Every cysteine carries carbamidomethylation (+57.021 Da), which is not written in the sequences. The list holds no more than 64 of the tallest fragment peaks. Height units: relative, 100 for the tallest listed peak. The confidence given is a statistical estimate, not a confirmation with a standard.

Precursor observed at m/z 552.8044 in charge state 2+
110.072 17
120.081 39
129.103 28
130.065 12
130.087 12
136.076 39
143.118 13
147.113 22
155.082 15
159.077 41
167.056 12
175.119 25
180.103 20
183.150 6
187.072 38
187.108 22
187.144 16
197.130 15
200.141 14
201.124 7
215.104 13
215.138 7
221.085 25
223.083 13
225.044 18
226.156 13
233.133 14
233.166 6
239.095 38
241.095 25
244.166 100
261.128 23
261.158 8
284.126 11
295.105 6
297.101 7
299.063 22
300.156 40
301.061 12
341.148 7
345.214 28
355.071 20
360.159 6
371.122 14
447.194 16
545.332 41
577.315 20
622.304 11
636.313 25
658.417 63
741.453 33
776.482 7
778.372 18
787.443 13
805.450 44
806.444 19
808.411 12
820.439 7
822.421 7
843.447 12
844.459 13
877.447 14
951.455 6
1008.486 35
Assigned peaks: y2 = 244.166 | y6 = 658.417 | y7 = 805.450 | y5 = 545.332 | a2 = 159.077 | b3 = 300.156 | b2 = 187.072 | y7-CH4SO = 741.453 | y1-H2O = 129.103 | y3 = 345.214 | y1 = 147.113 | b4 = 447.194 | y2-H2O = 226.156 | y7-H2O = 787.443 | y1-NH3 = 130.087
Best candidate: DALM[+15.9949]ISLTPK
Confidence in the match: firm, 99%
Molecular formula: C48H85N11O16S | Mass error: +4.2 ppm | Bonds covered: 7 of 9 | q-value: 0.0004 | Measured neutral mass: 1103.594 Da

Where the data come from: The proteins underwent trypsin digestion. MS instrument: Orbitrap Fusion Lumos | fragmentation: HCD.